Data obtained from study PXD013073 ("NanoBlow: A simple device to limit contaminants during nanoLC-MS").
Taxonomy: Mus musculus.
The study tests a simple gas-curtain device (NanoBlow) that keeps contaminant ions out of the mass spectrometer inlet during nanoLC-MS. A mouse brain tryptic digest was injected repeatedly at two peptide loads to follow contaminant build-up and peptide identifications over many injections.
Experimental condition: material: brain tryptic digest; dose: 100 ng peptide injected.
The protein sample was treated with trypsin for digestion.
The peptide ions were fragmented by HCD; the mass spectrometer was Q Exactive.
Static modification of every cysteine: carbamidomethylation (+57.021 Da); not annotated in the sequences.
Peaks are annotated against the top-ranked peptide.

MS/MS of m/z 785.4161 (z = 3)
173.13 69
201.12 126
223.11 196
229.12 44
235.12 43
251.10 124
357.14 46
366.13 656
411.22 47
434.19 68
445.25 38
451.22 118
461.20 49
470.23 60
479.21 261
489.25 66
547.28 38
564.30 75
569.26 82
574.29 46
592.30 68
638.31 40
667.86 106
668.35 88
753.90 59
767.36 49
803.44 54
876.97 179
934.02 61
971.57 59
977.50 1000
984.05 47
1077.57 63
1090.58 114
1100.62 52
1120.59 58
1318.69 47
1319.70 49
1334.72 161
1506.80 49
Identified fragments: none
Best match: no peptide assigned
Precursor neutral mass: 2353.226 Da